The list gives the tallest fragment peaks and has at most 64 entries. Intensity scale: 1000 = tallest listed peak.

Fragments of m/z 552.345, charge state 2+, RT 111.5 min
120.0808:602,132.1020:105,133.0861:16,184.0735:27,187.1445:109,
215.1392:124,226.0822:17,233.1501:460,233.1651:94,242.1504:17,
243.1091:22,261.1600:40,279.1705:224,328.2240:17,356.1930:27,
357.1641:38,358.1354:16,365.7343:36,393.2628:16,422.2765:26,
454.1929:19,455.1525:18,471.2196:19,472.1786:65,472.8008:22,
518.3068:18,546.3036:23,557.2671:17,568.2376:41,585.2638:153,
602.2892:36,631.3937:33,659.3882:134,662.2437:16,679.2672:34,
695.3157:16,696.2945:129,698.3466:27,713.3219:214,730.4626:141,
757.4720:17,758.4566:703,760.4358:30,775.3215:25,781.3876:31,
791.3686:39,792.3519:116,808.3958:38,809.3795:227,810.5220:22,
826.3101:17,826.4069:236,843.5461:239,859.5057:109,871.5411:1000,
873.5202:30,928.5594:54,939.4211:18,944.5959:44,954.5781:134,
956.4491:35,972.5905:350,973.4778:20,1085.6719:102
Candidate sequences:
* FLRELVITI | confident
Molecular formula: C53H90N12O13; Calculated monoisotopic mass: 1102.6750 Da; Bonds covered: 6 of 8; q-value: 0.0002; Source protein: PIH1 domain-containing protein 1 (PIH1D1, Q9NWS0); Protein positions: 137-145; Species: Homo sapiens; Neutral mass: 1102.675 Da; Order not fixed by the main ion series: F1-L2, R3-E4
Ion assignments: 120.0808: Imm-F | 132.1020: y1 | 215.1392: y2-H2O | 233.1501: y2 | 233.1651: a2 | 261.1600: b2 | 328.2240: y3-H2O | 518.3068: a4 | 546.3036: b4 | 631.3937: a5 | 659.3882: b5 | 730.4626: a6 | 758.4566: b6 | 843.5461: a7 | 871.5411: b7 | 944.5959: a8 | 954.5781: b8-H2O | 972.5905: b8
Probably co-isolated: NQDNLQLFL (2+, m/z 552.79): 243.1091: b2 | 279.1705: y2 | 358.1354: b3 | 472.1786: b4 | 585.2638: b5 | 713.3219: b6 | 826.4069: b7 | 973.4778: b8

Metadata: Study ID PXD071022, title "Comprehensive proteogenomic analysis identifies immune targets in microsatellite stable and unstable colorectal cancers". Sample from Homo sapiens. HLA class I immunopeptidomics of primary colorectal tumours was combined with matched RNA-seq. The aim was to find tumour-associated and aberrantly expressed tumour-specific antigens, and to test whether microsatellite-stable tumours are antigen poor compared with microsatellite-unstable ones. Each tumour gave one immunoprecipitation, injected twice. Conditions of this sample: material: primary tumor tissue (colon); clinical group: colorectal adenocarcinoma; extract: HLA class I peptides (W6/32 immunoprecipitation). The samples were not digested with a protease. Measured on Orbitrap Ascend.